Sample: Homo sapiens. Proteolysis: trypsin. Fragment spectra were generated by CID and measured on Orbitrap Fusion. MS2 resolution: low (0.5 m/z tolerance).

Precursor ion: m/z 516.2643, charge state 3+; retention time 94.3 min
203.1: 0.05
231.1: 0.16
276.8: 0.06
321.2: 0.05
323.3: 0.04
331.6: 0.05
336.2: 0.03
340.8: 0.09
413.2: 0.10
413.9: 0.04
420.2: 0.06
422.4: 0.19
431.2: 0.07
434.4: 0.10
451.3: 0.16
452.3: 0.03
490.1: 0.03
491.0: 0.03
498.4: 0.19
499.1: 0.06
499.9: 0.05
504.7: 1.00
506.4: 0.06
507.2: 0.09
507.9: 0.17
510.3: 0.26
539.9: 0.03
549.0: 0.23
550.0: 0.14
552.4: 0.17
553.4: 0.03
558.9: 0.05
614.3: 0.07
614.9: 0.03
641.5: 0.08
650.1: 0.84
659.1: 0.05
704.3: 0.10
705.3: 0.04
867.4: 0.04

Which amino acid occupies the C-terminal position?
Lysine (K).

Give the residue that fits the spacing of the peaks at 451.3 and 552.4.
A difference of 101.1 is observed; it matches threonine (T), residue mass 101.0.

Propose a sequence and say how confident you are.
- TEAESWYQTK[+304.2071], 99%

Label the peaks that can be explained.
203.1 -> a2, 231.1 -> b2, 276.8 -> y2 2+, 340.8 -> y3 2+, 413.2 -> b4-H2O or y4-H2O 2+, 422.4 -> y4 2+, 431.2 -> b4, 434.4 -> b7 2+, 451.3 -> y1, 452.3 -> y1 isotope, 498.4 -> b8 2+, 510.3 -> precursor-H2O 3+, 549.0 -> b9 2+, 552.4 -> y2, 553.4 -> y2 isotope, 558.9 -> y6 2+, 614.3 -> y7-H2O 2+, 650.1 -> y8-H2O 2+, 704.3 -> b6, 705.3 -> b6 isotope, 867.4 -> b7

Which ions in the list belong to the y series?
y1, y2, y3, y4 and y6.

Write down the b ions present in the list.
b2, b4, b6, b7, b8 and b9.

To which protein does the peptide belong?
Keratin, type II cytoskeletal 5 (KRT5, P13647), residues 355 to 364.

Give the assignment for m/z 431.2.
The signal at m/z 431.2 corresponds to b4, namely the first 4 residues (TEAE), charge 1+.